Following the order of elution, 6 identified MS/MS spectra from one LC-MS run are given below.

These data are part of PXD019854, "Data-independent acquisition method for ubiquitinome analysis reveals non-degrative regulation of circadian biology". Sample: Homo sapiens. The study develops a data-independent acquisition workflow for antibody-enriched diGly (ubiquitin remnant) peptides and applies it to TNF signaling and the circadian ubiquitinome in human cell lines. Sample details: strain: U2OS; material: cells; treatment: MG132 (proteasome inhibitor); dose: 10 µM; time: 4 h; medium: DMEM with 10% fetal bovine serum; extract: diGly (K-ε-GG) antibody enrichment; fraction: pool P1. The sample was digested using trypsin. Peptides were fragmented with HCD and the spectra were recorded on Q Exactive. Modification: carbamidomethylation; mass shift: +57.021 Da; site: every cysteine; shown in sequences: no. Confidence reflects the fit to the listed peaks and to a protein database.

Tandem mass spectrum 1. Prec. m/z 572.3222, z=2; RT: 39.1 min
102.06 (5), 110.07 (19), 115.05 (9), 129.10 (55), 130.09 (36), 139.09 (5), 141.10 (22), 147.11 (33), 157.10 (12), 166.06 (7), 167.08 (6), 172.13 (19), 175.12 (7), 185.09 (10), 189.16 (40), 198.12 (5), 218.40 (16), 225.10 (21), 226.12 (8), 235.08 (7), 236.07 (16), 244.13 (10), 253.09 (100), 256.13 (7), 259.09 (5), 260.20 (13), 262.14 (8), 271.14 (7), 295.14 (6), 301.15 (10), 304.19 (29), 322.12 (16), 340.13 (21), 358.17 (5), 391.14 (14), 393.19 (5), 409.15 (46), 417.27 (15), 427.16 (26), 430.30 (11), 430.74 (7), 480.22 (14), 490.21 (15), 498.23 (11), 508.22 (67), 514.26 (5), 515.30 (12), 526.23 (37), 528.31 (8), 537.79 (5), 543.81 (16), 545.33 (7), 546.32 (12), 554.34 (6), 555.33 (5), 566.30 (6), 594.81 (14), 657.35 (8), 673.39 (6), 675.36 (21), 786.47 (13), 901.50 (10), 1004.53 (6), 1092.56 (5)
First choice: K[+114.0429]DIQDGLLK - strong, 90%
Bonds covered: 7 of 8
Organism: Homo sapiens
Neutral mass: 1142.630 Da
Residues whose order the peaks leave open: G6-L7
Ions assigned:
y1-H2O+	129.10
y1-NH3+	130.09
y1+	147.11
y2+	260.20
b2+	358.17
y4+	430.30
y5-NH3+	528.31
y5+	545.33
y6+	673.39
y7+	786.47
y8+	901.50

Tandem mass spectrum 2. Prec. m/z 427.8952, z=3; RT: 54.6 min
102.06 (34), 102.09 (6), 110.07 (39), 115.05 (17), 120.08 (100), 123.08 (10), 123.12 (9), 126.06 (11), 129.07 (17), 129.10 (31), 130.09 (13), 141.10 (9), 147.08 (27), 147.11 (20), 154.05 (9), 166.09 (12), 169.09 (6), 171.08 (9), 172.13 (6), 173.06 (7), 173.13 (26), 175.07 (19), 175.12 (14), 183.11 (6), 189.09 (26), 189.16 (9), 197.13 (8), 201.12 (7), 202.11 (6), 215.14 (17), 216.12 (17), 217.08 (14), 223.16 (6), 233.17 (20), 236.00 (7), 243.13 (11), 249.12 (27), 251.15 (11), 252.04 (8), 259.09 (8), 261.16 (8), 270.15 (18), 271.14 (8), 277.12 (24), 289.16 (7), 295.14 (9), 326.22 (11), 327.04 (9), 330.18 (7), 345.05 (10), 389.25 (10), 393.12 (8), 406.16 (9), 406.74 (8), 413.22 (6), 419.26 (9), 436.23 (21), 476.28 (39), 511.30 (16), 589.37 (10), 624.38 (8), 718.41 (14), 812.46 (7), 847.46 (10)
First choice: SSIFEEISK[+114.0429]K - very strong, 99%
Bonds covered: 7 of 9
Organism: Homo sapiens
Neutral mass: 1280.664 Da
Residues whose order the peaks leave open: I3-F4
Ions assigned:
Imm-E	102.06
Imm-F	120.08
y1-H2O+	129.10
y1-NH3+	130.09
a2+	147.08
y1+	147.11
b2+	175.07
b3-H2O+	270.15
y2+	389.25
FEE internal	406.16
y3+	476.28
y4+	589.37
y5+	718.41
y6+	847.46

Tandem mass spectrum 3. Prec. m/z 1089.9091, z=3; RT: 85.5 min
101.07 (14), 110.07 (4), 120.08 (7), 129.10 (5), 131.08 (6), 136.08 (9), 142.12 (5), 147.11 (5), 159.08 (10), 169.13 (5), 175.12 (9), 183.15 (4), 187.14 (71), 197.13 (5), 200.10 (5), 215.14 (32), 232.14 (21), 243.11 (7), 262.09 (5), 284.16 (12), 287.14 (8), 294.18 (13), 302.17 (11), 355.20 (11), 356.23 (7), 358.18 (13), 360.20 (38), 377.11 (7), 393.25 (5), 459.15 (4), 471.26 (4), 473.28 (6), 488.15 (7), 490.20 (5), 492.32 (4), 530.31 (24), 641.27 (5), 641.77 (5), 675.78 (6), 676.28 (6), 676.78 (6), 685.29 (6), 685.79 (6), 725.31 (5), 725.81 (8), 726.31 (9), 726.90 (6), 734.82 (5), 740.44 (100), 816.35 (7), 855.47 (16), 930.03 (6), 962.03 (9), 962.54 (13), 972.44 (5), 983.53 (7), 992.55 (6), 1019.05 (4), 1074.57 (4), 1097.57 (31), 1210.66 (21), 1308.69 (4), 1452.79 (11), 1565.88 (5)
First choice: TISAQNM[+15.9949]DILQNPLM[+15.9949]IK[+114.0429]INQDPLGIQGR - strong, 90%
Bonds covered: 16 of 27
Organism: Homo sapiens
Neutral mass: 3266.705 Da
Residues whose order the peaks leave open: T1-I2, A4-Q11, P13-M15, P22-L23
Ions assigned:
Imm-Q	101.07
SA-CO internal	131.08
SA internal	159.08
y1+	175.12
a2+	187.14
b2-H2O+	197.13
AQ internal	200.10
b2+	215.14
y2+	232.14
QN internal	243.11
NM[+15.9949] internal	262.09
b3-H2O+	284.16
SAQ internal	287.14
b3+	302.17
b4-H2O+	355.20
IK[+114.0429] internal	356.23
PLM[+15.9949] internal	358.18
y3+	360.20
NM[+15.9949]D internal	377.11
PLM[+15.9949]I internal	471.26
y4+	473.28
NM[+15.9949]DI internal	490.20
y5+	530.31
y12++	726.90
y7+	740.44
y8+	855.47
y16-CH4SO++	930.03
y16++	962.03
y16++ isotope	962.54
y9+	983.53
y17++	1019.05
y18-NH3++	1074.57
y10+	1097.57
y11+	1210.66
y12+	1452.79
y13+	1565.88

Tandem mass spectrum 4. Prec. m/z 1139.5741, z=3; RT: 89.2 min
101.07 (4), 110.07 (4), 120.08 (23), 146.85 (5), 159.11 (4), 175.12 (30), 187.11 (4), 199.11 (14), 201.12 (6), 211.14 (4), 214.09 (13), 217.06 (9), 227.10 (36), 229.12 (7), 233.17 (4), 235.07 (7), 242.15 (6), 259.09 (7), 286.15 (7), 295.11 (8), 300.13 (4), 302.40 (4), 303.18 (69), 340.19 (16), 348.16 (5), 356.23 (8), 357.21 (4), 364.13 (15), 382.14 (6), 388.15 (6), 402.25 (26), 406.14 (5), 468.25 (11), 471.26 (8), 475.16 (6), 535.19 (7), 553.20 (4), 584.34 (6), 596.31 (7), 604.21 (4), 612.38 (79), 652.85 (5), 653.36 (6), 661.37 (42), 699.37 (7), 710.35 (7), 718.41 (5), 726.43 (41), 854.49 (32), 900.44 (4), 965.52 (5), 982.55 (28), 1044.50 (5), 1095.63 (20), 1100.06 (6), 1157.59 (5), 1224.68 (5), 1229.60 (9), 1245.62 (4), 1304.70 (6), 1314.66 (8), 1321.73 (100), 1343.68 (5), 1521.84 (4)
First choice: K[+114.0429]LDLDNSGSLSVEEFM[+15.9949]SLPELQQNPLVQR - very strong, 99%
Bonds covered: 19 of 28
Organism: Homo sapiens
Neutral mass: 3415.700 Da
Residues whose order the peaks leave open: K1-L2, N6-S7, G8-S9, S11-V12, E13-M16, S17-L18, P25-L26
Ions assigned:
Imm-Q	101.07
Imm-F	120.08
SV-CO internal	159.11
y1+	175.12
SV internal	187.11
PE-CO internal	199.11
SL internal	201.12
LP internal	211.14
M[+15.9949]S-H2O internal	217.06
PE internal	227.10
LD internal	229.12
M[+15.9949]S internal	235.07
LQ internal	242.15
EE internal	259.09
y2-NH3+	286.15
FM[+15.9949] internal	295.11
y2+	303.18
LPE internal	340.19
M[+15.9949]SL internal	348.16
b2+	356.23
FM[+15.9949]S-H2O internal	364.13
FM[+15.9949]S internal	382.14
y3+	402.25
PELQ internal	468.25
b3+	471.26
EEFM[+15.9949] internal	553.20
b4+	584.34
PELQQ internal	596.31
y5+	612.38
y11-NH3++	652.85
y11-NH3++ isotope	653.36
y11++	661.37
b5+	699.37
PELQQN internal	710.35
y6+	726.43
y7+	854.49
b7+	900.44
y8-NH3+	965.52
y8+	982.55
b9+	1044.50
y9+	1095.63
b10+	1157.59
y10+	1224.68
y11-NH3+	1304.70
y11+	1321.73
b12+	1343.68
y13+	1521.84

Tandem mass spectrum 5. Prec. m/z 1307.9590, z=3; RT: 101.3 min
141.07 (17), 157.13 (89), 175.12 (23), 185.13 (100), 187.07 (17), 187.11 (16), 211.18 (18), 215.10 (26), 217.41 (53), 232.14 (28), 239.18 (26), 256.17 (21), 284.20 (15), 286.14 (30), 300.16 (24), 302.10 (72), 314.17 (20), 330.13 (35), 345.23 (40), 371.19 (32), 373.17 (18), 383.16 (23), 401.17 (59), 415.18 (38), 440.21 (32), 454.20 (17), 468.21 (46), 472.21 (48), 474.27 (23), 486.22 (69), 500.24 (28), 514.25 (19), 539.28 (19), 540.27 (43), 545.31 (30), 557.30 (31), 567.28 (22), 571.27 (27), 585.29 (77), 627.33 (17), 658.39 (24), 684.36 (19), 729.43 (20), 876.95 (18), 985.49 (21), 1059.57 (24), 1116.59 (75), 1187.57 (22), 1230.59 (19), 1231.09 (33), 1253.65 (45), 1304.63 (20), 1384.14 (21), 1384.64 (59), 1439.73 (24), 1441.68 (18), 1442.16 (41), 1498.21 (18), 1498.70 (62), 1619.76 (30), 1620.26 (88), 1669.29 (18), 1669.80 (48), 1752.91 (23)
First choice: ALADDVVGSVLDCFSFQETDK[+114.0429]AWHGGCLALAELGR - very strong, 99%
Bonds covered: 21 of 34
Organism: Homo sapiens
Neutral mass: 3920.855 Da
Residues whose order the peaks leave open: A1-L2, G8-V10, L11-D12, C13-F14, S15-D20, K21-A22, G26-L28
Ions assigned:
a2+	157.13
y1+	175.12
b2+	185.13
AD internal	187.07
SV internal	187.11
DV internal	215.10
y2+	232.14
b3+	256.17
LAD internal	300.16
ADD internal	302.10
DVV internal	314.17
DDV internal	330.13
y3+	345.23
b4+	371.19
ADDV internal	401.17
LADD internal	415.18
b5-H2O+	468.21
y4+	474.27
b5+	486.22
y5+	545.31
a6+	557.30
b6-H2O+	567.28
b6+	585.29
y12++	627.33
y6+	658.39
b7+	684.36
y7+	729.43
y15++	876.95
y10+	1059.57
y11+	1116.59
y21++	1230.59
y21++ isotope	1231.09
y12+	1253.65
y23++	1384.14
y23++ isotope	1384.64
y13+	1439.73
y25++	1498.21
y25++ isotope	1498.70
y28++	1619.76
y28++ isotope	1620.26
y29++	1669.29
y29++ isotope	1669.80
y15+	1752.91

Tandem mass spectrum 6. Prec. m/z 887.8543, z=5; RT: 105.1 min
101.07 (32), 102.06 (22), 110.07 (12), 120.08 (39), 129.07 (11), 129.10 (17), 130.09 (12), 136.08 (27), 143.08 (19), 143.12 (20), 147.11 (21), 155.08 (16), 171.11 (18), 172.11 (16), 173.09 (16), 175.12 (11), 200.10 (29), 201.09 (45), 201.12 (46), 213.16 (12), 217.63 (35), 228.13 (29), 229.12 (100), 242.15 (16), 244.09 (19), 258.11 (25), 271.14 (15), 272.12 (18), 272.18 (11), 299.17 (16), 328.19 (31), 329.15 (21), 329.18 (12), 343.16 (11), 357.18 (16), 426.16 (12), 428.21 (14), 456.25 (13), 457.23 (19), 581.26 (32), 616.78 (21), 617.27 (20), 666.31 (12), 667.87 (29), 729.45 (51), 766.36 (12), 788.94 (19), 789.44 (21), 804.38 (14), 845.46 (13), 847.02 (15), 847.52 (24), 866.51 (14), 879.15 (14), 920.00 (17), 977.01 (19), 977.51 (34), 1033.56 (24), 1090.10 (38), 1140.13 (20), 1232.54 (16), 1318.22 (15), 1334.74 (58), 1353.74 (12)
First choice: VEVECSSLQEAVQAAEAGADLVLLDNFK[+114.0429]PEELHPTATVLK - strong, 90%
Bonds covered: 12 of 39
Organism: Homo sapiens
Neutral mass: 4434.235 Da
Residues whose order the peaks leave open: V1-E2, C5-A11, V12-V22, D25-F27, P29-L32, P34-L39
Ions assigned:
Imm-Q	101.07
Imm-E	102.06
Imm-H	110.07
Imm-F	120.08
y1-H2O+	129.10
y1-NH3+	130.09
y1+	147.11
AGA internal	200.10
a2+	201.12
b2+	229.12
GAD internal	244.09
EAG internal	258.11
QAA internal	271.14
AAE internal	272.12
AVQ internal	299.17
b3+	328.19
QEA internal	329.15
SLQ internal	329.18
LDN internal	343.16
GADL internal	357.18
QEAV internal	428.21
LLDN internal	456.25
b4+	457.23
y12++	667.87
y7+	729.45
y13++	788.94
y13++ isotope	789.44
y8+	866.51
y16++	977.01
y16++ isotope	977.51
y17++	1033.56
y18++	1090.10
b11+	1232.54
y12+	1334.74